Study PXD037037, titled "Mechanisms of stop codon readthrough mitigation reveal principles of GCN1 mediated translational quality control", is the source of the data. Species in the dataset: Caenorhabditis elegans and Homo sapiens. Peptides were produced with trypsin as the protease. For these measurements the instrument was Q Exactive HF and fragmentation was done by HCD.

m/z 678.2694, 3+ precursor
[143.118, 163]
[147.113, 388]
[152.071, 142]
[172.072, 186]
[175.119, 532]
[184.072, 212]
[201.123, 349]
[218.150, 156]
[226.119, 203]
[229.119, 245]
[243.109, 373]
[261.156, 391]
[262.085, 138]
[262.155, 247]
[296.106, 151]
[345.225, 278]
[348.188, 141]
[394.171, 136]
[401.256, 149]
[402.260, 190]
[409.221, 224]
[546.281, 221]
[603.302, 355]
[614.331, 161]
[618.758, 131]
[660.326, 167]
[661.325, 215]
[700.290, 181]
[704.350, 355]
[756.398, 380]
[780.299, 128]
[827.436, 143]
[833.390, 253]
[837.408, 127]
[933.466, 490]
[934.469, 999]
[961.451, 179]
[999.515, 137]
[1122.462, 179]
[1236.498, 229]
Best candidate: GGGGGSTC(+57.02)YN(+0.98)C(+57.02)QETGHFSR
Reliability: moderate, 75%
Alternative assignments: GGGGGSTC(+57.02)YNC(+57.02)Q(+0.98)ETGHFSR (very weak, 20%)
Protein: CCHC-type domain-containing protein (CELE_K08D12.3, Q966I7) | Species: Caenorhabditis elegans | Precursor neutral mass: 2031.786 Da
Fragment ions under the best match: 175.119 (y_1) | 704.350 (y_6) | 603.302 (y_5) | 833.390 (y_7) | 262.155 (y_2) | 1236.498 (y_10) | 409.221 (y_3) | 546.281 (y_4) | 172.072 (b_3) | 700.290 (y_11++) | 961.451 (y_8) | 618.758 (y_10++) | 780.299 (y_12++)